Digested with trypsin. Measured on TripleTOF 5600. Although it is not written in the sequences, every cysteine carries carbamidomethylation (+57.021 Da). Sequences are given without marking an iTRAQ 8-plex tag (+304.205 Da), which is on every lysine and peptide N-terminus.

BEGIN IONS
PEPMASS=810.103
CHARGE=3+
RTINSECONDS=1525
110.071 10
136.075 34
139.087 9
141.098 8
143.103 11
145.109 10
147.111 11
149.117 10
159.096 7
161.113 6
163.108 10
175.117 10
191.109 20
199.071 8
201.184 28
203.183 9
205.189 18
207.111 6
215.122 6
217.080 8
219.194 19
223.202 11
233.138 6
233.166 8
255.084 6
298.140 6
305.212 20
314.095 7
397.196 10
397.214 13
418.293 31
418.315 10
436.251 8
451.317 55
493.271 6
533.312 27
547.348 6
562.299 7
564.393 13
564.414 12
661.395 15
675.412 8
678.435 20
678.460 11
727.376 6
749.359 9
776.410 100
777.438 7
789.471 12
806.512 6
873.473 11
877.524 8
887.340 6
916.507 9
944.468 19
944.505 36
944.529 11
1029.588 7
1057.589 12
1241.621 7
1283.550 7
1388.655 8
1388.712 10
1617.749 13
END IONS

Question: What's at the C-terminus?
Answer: K (lysine).

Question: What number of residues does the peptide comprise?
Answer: The peptide is 16 residues long.

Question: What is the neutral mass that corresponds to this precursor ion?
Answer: M = (m/z − 1.00728) × 3 = 2427.287 Da.

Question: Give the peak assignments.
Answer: b4 at 776.410 | y1 at 451.317 | b6 at 944.505 | Y immonium at 136.075 | b1 at 418.293 | y3 at 678.435 | whole tag at 305.212 | b3 at 661.395 | y2 at 564.393 | b7 at 1057.589 | y4-NH3 at 789.471 | b5 at 873.473 | b10 at 1388.712 | a6 at 916.507 | y5 at 877.524 | int(SE-H2O) at 199.071 | int(SE) at 217.080 | a7 at 1029.588 | b9-H2O at 1241.621 | y4 at 806.512

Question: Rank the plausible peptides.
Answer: LDQDPALDSEYAQNLK (prob. 99%)